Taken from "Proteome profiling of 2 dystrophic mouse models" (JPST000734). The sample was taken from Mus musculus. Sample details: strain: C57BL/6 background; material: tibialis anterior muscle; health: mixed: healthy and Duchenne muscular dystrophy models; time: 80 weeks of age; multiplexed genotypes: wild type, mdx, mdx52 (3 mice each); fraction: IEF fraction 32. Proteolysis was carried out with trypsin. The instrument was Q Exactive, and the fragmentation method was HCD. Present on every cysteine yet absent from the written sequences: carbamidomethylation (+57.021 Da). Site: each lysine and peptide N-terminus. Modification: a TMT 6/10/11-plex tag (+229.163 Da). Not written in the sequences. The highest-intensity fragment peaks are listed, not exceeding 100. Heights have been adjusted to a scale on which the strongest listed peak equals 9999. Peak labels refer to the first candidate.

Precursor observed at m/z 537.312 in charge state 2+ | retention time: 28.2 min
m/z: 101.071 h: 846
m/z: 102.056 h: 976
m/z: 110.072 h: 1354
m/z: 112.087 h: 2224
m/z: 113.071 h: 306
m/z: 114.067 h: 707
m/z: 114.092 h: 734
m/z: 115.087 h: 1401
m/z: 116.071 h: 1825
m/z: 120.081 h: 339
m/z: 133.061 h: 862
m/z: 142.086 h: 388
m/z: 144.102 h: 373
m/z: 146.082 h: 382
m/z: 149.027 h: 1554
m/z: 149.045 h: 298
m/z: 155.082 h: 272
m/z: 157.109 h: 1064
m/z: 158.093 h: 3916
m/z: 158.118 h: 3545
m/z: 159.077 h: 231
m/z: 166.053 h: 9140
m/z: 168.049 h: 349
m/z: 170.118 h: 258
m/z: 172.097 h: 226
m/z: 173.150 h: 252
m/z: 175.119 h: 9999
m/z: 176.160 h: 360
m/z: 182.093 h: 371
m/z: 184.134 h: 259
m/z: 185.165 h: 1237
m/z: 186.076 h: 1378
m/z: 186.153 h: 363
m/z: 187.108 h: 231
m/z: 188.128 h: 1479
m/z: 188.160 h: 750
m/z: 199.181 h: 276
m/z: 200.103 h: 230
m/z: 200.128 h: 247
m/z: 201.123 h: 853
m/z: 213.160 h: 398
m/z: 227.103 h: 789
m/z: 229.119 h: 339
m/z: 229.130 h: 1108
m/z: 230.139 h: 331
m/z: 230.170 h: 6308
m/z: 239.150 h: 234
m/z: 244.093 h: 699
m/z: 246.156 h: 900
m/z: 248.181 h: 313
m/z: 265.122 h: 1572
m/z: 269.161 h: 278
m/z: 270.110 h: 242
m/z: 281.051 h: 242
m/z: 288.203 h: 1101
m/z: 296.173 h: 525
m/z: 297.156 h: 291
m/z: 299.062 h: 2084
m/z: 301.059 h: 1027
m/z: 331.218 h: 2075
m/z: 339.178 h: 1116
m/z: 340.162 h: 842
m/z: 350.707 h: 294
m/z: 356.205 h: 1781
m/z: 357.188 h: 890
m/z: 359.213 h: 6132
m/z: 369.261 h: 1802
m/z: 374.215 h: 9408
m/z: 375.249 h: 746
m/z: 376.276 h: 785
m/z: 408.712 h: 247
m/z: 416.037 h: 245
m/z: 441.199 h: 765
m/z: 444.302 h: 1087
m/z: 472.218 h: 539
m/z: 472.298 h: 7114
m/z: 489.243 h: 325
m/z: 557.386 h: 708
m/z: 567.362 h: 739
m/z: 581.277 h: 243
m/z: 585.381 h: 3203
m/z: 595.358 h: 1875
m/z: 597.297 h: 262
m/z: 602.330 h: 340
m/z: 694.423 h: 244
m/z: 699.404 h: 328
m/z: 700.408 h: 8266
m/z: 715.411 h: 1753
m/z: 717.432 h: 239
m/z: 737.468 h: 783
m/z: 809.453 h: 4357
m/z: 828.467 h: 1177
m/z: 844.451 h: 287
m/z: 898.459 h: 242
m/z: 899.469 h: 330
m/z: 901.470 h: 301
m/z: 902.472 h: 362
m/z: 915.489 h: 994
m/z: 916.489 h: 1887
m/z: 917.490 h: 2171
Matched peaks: none
First choice: unidentified
Precursor neutral mass: 1072.609 Da